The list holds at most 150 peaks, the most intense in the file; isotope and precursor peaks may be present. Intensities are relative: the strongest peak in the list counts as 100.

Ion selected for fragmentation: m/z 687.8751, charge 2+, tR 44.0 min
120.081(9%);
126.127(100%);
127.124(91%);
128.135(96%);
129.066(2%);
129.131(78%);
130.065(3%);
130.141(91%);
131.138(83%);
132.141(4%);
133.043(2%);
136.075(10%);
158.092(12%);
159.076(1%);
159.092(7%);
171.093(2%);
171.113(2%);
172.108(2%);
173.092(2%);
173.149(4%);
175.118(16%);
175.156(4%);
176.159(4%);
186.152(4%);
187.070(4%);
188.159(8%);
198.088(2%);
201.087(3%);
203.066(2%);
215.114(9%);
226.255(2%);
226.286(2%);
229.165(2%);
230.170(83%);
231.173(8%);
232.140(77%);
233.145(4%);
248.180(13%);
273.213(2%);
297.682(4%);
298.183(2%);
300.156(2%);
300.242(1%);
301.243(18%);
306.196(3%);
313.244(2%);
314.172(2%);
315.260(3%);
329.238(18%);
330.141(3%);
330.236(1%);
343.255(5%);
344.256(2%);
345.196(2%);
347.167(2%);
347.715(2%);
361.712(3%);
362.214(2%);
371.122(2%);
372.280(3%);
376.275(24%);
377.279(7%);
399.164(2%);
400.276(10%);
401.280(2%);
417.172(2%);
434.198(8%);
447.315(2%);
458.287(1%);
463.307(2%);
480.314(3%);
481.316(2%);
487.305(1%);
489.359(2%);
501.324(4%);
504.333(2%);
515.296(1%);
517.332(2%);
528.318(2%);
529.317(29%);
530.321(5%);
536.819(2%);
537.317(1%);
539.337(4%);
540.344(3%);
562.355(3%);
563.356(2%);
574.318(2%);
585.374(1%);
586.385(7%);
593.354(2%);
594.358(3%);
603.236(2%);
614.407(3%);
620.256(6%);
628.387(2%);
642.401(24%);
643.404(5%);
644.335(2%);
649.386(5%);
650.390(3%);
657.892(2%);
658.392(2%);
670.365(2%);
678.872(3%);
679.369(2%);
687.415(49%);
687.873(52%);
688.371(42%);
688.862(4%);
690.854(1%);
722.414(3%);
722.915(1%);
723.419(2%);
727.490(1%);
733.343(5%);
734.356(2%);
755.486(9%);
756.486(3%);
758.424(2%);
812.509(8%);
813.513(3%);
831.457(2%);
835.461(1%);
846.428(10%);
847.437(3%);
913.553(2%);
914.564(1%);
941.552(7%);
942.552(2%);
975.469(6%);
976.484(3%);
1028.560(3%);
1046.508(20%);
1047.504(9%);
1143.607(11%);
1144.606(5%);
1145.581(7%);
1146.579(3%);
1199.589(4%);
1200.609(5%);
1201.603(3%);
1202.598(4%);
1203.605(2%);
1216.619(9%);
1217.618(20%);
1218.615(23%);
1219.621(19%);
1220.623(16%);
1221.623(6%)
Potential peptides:
- (tmt)-VAELLGESDGR (confidence 99%)
PTMs: a TMT 6/10/11-plex tag on the N-terminus; Formula: C55[13C]4H100N15[15N]O21; Calculated mass: 1373.7353 Da; Share of listed intensity explained: 73%; Protein match: Kinesin light chain 4 (KLC4, Q9NSK0); Taxon: Homo sapiens
Marked peaks: tag reporter (126.127), tag reporter (127.124), tag reporter (128.135), tag reporter (129.131), tag reporter (130.141), tag reporter (131.138), tag reporter isotope (132.141), y1-NH3+ (158.092), internal GE-CO (159.076), internal LG (171.113), internal AE-CO (173.092), y1+ (175.118), internal GE (187.070), internal AE (201.087), internal SD (203.066), y2-NH3+ (215.114), cleaved tag (230.170), cleaved tag isotope (231.173), y2+ (232.140), y2+ isotope (233.145), internal LGE (300.156), a1+ (301.243), internal AEL (314.172), b1+ (329.238), y3-NH3+ (330.141), y3+ (347.167), a2+ (372.280), b2+ (400.276), b2+ isotope (401.280), y4-NH3+ (417.172), y4+ (434.198), a3+ (501.324), b3+ (529.317), b3+ isotope (530.321), y6-NH3+ (603.236), a4+ (614.407), y6+ (620.256), b4+ (642.401), b4+ isotope (643.404), parent-H2O++ (678.872), parent-H2O++ isotope (679.369), parent++ (687.873), parent++ isotope (688.371), a5+ (727.490), y7+ (733.343), b5+ (755.486), b5+ isotope (756.486), b6+ (812.509), b6+ isotope (813.513), y8+ (846.428), y8+ isotope (847.437), a7+ (913.553), a7+ isotope (914.564), b7+ (941.552), b7+ isotope (942.552), y9+ (975.469), y10+ (1046.508), y10+ isotope (1047.504), b9+ (1143.607), b9+ isotope (1144.606)

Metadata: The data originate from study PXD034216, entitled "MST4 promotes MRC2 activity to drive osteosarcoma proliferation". Sample organism: Homo sapiens. Conditions of this sample: strain: SaOS-2; material: osteosarcoma cells; tmt mix: MST4 overexpression and empty vector control, three replicates each. Digest: trypsin. Mass spectrometer: Orbitrap Fusion. Fragmentation method: HCD.